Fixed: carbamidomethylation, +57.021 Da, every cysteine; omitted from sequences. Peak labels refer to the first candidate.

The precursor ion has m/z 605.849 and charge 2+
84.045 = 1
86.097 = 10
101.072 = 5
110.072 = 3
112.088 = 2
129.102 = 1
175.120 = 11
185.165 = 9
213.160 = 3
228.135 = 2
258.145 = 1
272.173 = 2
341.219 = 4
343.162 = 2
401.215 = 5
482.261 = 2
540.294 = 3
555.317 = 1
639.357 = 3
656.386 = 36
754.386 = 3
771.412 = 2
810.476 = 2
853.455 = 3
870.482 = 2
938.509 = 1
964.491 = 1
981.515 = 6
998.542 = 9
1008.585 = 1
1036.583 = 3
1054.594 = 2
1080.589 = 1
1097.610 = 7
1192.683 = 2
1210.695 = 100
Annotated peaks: prec 1210.70 | y5 656.39 | y1 175.12 | imm L/I 86.10 | y8 998.54 | a2 185.17 | y9 1097.61 | y8-NH3 981.52 | imm Q 101.07 | y3 401.22 | b3 341.22 | b2 213.16 | b9 1036.58 | y6-NH3 754.39 | y7-NH3 853.46 | y5-NH3 639.36 | y4-NH3 540.29 | y7 870.48 | int(VQ) 228.14 | imm R-NH3 112.09 | int(QVD) 343.16 | y6 771.41 | a9 1008.59 | b5 555.32 | imm E-H2O 84.05 | y9-NH3 1080.59
Top candidate: IVQVDVRPER
Confidence: 0.99
Modifications: none | Theoretical neutral mass: 1209.6830 Da | From protein: Pyruvate dehydrogenase (Ubiquinone) (poxB, A0ABY3YVT6) | Precursor neutral mass: 1209.683 Da | Order not shown by the fragments: V6-R7, P8-E9

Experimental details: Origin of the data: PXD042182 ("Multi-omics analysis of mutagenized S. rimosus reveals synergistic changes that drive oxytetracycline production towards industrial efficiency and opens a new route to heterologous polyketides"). Organism of origin: Streptomyces rimosus subsp. rimosus. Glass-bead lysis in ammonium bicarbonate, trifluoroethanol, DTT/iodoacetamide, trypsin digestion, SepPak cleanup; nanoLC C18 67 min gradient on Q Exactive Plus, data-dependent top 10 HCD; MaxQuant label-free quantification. Sample conditions: material: cells. The sample was digested using trypsin. These are deconvoluted peaks, so an ion of higher charge, the precursor included, can appear at its 1+ m/z.